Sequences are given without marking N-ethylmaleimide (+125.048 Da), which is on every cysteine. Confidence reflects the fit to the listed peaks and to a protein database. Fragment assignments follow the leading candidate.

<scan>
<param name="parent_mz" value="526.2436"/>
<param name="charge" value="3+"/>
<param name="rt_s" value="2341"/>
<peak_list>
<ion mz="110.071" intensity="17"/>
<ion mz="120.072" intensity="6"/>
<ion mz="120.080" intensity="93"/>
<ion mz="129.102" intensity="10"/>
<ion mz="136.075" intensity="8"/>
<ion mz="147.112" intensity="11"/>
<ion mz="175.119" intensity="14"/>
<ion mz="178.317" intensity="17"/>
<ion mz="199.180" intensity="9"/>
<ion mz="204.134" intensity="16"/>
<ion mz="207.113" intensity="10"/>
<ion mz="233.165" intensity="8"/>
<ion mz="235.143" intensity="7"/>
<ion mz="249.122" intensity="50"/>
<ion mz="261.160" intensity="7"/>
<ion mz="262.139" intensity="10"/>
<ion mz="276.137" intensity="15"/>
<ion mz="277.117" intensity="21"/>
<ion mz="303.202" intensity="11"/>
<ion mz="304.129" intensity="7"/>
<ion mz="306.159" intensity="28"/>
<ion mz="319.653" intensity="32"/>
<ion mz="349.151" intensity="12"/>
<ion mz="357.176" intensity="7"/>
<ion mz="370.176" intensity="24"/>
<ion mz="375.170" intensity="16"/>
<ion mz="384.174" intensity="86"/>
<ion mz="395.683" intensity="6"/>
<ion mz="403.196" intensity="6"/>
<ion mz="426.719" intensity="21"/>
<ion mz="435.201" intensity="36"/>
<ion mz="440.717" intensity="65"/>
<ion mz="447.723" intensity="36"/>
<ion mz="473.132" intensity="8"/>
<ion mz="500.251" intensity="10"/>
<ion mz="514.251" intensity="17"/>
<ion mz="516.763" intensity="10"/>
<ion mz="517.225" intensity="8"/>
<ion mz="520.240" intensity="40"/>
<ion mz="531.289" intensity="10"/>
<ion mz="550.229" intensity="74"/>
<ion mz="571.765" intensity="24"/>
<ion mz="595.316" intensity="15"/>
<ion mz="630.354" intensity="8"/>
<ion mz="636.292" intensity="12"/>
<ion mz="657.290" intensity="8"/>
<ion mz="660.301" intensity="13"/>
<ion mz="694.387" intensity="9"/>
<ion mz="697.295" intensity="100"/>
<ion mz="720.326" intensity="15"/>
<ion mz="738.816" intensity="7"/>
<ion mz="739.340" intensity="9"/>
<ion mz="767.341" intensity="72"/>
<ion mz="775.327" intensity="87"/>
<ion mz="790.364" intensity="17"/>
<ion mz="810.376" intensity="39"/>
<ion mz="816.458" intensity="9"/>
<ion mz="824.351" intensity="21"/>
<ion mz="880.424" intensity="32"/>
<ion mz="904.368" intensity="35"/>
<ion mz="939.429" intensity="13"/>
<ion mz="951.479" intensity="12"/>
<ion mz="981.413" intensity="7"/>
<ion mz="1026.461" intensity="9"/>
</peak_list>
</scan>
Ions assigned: y1 175.119, y2 306.159, y3 435.201, y4 550.229, y5 697.295, y5++ 349.151, y6 810.376, y7 939.429, y8 1026.461, y11++ 720.326, b4++ 276.137, b5++ 319.653, b6 767.341, b6++ 384.174, b7 880.424, b7++ 440.717, b8++ 514.251, b9++ 571.765, b6-H2O++ 375.170, prec-H2O+++ 520.240, int LF-CO 233.165, int LF 261.160, imm. H 110.071, imm. F 120.080
Hits:
1) HRQESELFDEMR [almost certain, 99%]
Formula: C65H101N21O23S | Cleavages seen: 9 of 11 | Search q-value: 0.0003 | Precursor neutral mass: 1575.709 Da

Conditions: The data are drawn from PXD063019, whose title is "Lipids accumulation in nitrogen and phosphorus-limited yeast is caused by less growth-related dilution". Organisms in this study: Yarrowia lipolytica and Rhodotorula toruloides. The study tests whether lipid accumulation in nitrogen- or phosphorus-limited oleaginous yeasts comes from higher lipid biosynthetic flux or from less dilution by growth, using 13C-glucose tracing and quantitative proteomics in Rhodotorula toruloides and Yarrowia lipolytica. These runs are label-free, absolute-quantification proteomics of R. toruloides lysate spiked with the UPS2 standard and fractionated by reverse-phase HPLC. Conditions of this sample: strain: IFO0880; material: cells; method: label-free data-dependent acquisition, Orbitrap Fusion Lumos. Protease: trypsin. Note that fragmentation was by HCD.